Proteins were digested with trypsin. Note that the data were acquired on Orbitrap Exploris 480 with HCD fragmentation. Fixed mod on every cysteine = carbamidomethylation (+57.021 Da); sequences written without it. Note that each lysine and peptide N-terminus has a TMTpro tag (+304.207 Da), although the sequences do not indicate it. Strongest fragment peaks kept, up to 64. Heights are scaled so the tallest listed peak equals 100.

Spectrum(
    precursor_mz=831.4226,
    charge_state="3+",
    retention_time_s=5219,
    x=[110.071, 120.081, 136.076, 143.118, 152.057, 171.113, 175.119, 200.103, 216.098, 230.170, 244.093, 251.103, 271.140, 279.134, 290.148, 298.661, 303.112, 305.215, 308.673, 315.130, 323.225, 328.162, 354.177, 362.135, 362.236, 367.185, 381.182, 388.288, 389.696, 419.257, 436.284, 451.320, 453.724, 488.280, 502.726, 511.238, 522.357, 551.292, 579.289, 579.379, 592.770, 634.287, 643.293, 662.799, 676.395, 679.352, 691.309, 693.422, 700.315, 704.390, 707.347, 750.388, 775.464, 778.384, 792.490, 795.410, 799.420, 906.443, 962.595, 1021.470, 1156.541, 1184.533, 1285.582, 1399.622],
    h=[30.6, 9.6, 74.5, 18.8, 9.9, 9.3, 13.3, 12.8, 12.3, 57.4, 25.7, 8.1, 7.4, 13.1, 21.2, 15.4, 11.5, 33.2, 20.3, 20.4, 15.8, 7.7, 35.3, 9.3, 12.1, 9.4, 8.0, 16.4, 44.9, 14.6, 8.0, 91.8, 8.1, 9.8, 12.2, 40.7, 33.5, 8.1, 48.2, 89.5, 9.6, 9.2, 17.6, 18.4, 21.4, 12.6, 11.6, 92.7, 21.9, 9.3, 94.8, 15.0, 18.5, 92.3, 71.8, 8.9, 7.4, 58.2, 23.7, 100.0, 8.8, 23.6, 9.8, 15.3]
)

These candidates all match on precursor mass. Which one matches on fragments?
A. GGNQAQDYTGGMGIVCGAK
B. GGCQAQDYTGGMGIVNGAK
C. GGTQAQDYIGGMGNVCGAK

B, which is GGCQAQDYTGGMGIVNGAK. b and y ions that find a matching peak: 5 for A, 16 for B and 5 for C.

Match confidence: 99%
Fragment annotation:
y1 +K	451.320
y2 +A	522.357
y3 +G	579.379
y4 +N	693.422
y5 +V	792.490
y7 +GI	962.595
b1 +G	362.236
b2 +G	419.257
b3 +C	579.289
b4 +Q	707.347
b5 +A	778.384
b6 +Q	906.443
b7 +D	1021.470
b8 +Y	1184.533
b9 +T	1285.582
b11 +GG	1399.622
y4-NH3	676.395
y5-NH3	775.464
a3	551.292
a4	679.352
a5	750.388
a8	1156.541
GI-CO internal	143.118
GI internal	171.113
QA internal	200.103
TGG internal	216.098
QD internal	244.093
VNG internal	271.140
GGMG internal	303.112
AQD internal	315.130
QAQ internal	328.162
Imm-Y	136.076
whole tag	305.215